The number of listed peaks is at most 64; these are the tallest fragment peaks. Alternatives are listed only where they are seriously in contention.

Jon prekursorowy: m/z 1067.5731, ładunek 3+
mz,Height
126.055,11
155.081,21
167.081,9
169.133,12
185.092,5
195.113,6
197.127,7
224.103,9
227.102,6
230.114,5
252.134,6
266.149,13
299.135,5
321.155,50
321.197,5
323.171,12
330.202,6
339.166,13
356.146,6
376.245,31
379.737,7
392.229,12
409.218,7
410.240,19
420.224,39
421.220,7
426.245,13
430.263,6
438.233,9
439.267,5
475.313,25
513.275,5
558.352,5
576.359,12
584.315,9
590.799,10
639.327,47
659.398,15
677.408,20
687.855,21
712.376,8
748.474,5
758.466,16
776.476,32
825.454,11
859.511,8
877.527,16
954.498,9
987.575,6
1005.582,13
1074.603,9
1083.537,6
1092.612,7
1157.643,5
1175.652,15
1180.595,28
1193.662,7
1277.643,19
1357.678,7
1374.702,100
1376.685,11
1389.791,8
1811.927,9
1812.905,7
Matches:
#1 (itraq8)-AVTTVTQSTPVPGPSVPPPEELQASPGPR (0.99)
Mods: an iTRAQ 8-plex tag on the N-terminus
Theoretical neutral mass: 3199.7032 Da
Explained intensity: 74%
Cleavages seen: 20 of 28
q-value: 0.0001
Organism: Capra hircus
Peak labels:
1374.702: y13
639.327: y12^2+
776.476: b5
376.245: b1
1180.595: y11
475.313: b2
155.081: int. PG
687.855: y13^2+
677.408: b4
1277.643: y12
877.527: b6
758.466: b5-18
1175.652: b9-18
659.398: b4-18
339.166: int. PGPS
426.245: y4
1005.582: b7
576.359: b3
169.133: int. PV-28
825.454: y8
590.799: y11^2+
954.498: y9
438.233: int. PGPSV
584.315: y6
167.081: int. PS-18
1074.603: b8-18
1811.927: y18
859.511: b6-18
712.376: y7
1389.791: b11
1193.662: b9
1092.612: b8
1357.678: y13-17
409.218: y4-17
197.127: int. PV
987.575: b7-18
252.134: int. PGP
227.102: int. PE
356.146: int. PEE
195.113: int. PP
1083.537: y10
185.092: int. PS
513.275: y5
230.114: int. TQ
558.352: b3-18

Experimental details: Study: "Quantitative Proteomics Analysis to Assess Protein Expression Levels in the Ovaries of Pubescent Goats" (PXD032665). Sample: Capra hircus. The digesting enzyme was trypsin. Mass spectrometer used: Q Exactive HF.